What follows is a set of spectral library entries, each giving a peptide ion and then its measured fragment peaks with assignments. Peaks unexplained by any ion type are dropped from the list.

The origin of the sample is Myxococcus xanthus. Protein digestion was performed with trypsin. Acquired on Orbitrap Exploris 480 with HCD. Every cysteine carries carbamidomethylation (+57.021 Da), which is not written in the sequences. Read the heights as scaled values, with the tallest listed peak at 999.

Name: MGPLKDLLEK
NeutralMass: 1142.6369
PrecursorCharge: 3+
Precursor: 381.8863
data:
  255.146: 67  # b(5)-H2O 2+
  258.144: 335  # y(2)-H2O
  268.166: 95  # GPL internal
  276.155: 250  # y(2)
  286.123: 69  # b(3)
  319.198: 72  # y(8) 3+
  389.238: 226  # y(3)
  478.295: 438  # y(8) 2+
  502.323: 205  # y(4)
  506.807: 999  # y(9) 2+
  599.348: 71  # y(5)-H2O
  617.347: 318  # y(5)
  745.448: 454  # y(6)
  858.531: 298  # y(7)
Assignment confidence: firm, 99%

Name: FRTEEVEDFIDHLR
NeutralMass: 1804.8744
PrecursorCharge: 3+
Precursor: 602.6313
data:
  288.201: 149  # y(2)
  327.191: 227  # y(5) 2+
  400.724: 311  # y(6) 2+
  425.262: 545  # y(3)
  446.210: 162  # b(7) 2+
  458.236: 170  # y(7) 2+
  514.251: 128  # y(8)-NH3 2+
  522.755: 138  # y(8) 2+
  523.255: 142  # y(4)-NH3
  540.290: 999  # y(4)
  572.285: 121  # y(9) 2+
  596.628: 275  # precursor-H2O 3+
  653.375: 654  # y(5)
  663.309: 817  # b(5)
  762.381: 563  # b(6)
  800.446: 320  # y(6)
  891.424: 286  # b(7)
  915.469: 472  # y(7)
  1006.451: 913  # b(8)
  1026.495: 96  # y(8)-H2O
  1044.521: 175  # y(8)
  1153.518: 429  # b(9)
  1381.623: 112  # b(11)
Assignment confidence: firm, 99%